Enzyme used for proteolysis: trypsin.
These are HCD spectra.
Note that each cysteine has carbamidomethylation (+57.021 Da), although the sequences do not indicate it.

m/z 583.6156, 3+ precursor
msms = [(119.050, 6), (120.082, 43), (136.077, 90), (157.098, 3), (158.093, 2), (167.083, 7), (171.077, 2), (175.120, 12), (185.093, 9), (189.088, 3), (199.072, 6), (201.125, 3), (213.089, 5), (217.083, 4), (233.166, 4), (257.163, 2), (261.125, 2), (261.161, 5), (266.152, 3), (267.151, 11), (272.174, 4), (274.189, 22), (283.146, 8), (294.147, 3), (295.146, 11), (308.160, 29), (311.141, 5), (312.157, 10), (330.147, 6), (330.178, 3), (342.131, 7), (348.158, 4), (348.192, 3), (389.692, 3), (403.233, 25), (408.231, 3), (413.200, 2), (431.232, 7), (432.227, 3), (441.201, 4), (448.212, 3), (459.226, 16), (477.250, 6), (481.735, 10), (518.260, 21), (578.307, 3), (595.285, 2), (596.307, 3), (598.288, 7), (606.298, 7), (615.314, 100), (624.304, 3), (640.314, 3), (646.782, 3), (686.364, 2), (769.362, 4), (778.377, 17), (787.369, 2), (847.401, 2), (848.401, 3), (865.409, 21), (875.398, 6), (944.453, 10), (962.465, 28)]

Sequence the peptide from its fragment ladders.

Precursor m/z 583.6156 at 3+ works out to 1747.825 Da neutral mass.

We read the y series from the C-terminus, starting from water plus a proton (19.018):
y1 175.120: +156.102 = R
y2 274.189: +99.069 = V
y3 403.233: +129.044 = E
y4 518.260: +115.027 = D
y5 615.314: +97.054 = P
y6 778.377: +163.063 = Y
y7 865.409: +87.032 = S
y8 962.465: +97.056 = P
Between the last y ion and the whole peptide (MH+): 786.37 = a stretch of undetermined residues

Reading the b ions from the N-terminus, with a proton (1.007) as the start:
b2 217.083: +216.076 = a gap (could be D + T, or E + S, in either order)
b? 624.304: +407.221 = a stretch of undetermined residues
b? 787.369: +163.065 = Y

So far the sequence reads [gap 216.076][gap 407.221]YPSYPDEVR, with masses in place of the unread parts.

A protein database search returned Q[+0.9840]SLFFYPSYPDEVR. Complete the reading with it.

The gap of 216.076 is Q[+0.9840]S, calculated 216.075.
The gap of 407.221 is LFF, calculated 407.221.
Peptide mass: 1747.809 Da (calculated).

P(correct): 99%
Peak assignments: 615.314 y5 | 136.077 imm. Y | 120.082 imm. F | 308.160 y5²⁺ | 962.465 y8 | 403.233 y3 | 274.189 y2 | 518.260 y4 | 865.409 y7 | 778.377 y6 | 459.226 b4-H2O | 175.120 y1 | 295.146 internal-FF | 267.151 internal-FF-CO | 944.453 y8-H2O | 312.157 b3-H2O | 481.735 y8²⁺ | 185.093 internal-PS | 283.146 internal-FY-CO | 598.288 y5-NH3 | 342.131 internal-PDE | 167.083 internal-PS-H2O | 606.298 b5-H2O | 330.147 internal-YPS-H2O | 199.072 b2-H2O | 261.161 internal-LF | 213.089 internal-PD | 311.141 internal-FY | 769.362 b6-H2O | 441.201 internal-PDEV | 233.166 internal-LF-CO | 217.083 b2 | 348.158 internal-YPS | 157.098 internal-PS-CO | 389.692 y6²⁺ | 348.192 internal-SLF | 624.304 b5 | 189.088 a2 | 201.125 internal-SL | 408.231 internal-LFF | 596.307 a5 | 261.125 internal-YP | 847.401 y7-H2O | 787.369 b6 | 257.163 y2-NH3 | 158.093 y1-NH3